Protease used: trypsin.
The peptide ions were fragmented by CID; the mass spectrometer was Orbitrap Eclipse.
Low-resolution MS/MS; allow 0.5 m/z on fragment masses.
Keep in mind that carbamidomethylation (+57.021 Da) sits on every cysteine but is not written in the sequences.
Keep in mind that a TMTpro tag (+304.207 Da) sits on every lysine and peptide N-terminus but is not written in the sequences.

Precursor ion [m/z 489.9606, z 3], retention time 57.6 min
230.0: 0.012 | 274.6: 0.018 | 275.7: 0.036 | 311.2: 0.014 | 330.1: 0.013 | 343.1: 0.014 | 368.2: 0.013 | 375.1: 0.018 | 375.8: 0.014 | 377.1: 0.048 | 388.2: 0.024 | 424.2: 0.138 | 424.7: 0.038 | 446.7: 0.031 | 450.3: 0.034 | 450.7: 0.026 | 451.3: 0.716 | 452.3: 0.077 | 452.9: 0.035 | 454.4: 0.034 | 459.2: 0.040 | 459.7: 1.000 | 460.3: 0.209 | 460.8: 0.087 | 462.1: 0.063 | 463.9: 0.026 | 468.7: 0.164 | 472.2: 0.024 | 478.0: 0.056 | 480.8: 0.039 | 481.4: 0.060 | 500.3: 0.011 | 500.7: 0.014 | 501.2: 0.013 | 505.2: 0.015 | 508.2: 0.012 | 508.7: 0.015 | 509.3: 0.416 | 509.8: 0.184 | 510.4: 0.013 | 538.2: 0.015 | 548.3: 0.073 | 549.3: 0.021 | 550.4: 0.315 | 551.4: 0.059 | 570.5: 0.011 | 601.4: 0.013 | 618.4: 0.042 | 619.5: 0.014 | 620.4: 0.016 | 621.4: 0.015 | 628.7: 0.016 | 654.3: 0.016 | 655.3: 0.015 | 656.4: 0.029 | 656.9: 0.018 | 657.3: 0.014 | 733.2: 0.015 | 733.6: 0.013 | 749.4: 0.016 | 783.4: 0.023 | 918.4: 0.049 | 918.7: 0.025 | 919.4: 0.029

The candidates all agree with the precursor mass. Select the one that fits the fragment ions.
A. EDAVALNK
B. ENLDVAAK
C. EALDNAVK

C, sequence EALDNAVK.

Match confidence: 0.99
Fragment annotation: y2^2+ 275.7, b5^2+ 424.2, y1 451.3, y1 M+1 452.3, b6^2+ 459.7, b7^2+ 509.3, y2 550.4, y2 M+1 551.4, b3 618.4, b3 M+1 619.5, b6 918.4